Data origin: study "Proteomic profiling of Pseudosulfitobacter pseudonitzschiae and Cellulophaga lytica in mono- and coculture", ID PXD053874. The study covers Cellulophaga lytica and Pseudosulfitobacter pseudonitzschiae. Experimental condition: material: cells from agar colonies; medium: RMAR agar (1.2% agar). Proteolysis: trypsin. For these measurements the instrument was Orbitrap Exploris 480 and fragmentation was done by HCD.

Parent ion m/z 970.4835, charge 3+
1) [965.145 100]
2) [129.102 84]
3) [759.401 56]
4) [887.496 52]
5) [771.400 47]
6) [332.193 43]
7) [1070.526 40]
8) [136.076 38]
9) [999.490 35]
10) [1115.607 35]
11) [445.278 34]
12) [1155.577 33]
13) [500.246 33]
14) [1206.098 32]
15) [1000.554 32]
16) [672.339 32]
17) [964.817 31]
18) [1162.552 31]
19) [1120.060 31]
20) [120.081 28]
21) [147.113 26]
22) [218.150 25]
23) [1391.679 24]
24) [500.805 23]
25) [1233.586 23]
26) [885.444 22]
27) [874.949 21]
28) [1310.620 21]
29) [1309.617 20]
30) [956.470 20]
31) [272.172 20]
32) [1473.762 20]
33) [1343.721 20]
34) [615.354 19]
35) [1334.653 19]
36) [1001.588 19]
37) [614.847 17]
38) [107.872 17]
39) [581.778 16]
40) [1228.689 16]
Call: KNEQTAVNNYFQEDLDIKNAEINAK
ID confidence: confident, 99%
Mods: none
Formula: C125H197N35O45
Precursor mass error: +2.9 ppm
Explained intensity: 60%
Protein match: Amidinotransferase (Celly_2178, F0RF24)
Position in protein: 17-41
Taxon: Cellulophaga lytica
Neutral mass: 2908.429 Da
Order taken from the database: K1-Q4, T5-A6, Q12-E13, D16-I17, N19-E21
Matched peaks:
1) [965.145 100] "unknown"
2) [129.102 84] "y1-H2O"
3) [759.401 56] "y7"
4) [887.496 52] "y8"
5) [771.400 47] "b7"
6) [332.193 43] "y3"
7) [1070.526 40] "unknown"
8) [136.076 38] "Y immonium"
9) [999.490 35] "b9"
10) [1115.607 35] "y10"
11) [445.278 34] "y4"
12) [1155.577 33] "unknown"
13) [500.246 33] "b4"
14) [1206.098 32] "unknown"
15) [1000.554 32] "unknown"
16) [672.339 32] "b6"
17) [964.817 31] "unknown"
18) [1162.552 31] "b10"
19) [1120.060 31] "unknown"
20) [120.081 28] "F immonium"
21) [147.113 26] "y1"
22) [218.150 25] "y2"
23) [1391.679 24] "unknown"
24) [500.805 23] "unknown"
25) [1233.586 23] "unknown"
26) [885.444 22] "b8"
27) [874.949 21] "unknown"
28) [1310.620 21] "b11 M+1"
29) [1309.617 20] "b11"
30) [956.470 20] "unknown"
31) [272.172 20] "unknown"
32) [1473.762 20] "unknown"
33) [1343.721 20] "y12"
34) [615.354 19] "y11²⁺ M+1"
35) [1334.653 19] "unknown"
36) [1001.588 19] "unknown"
37) [614.847 17] "y11²⁺"
38) [107.872 17] "unknown"
39) [581.778 16] "b10²⁺"
40) [1228.689 16] "y11"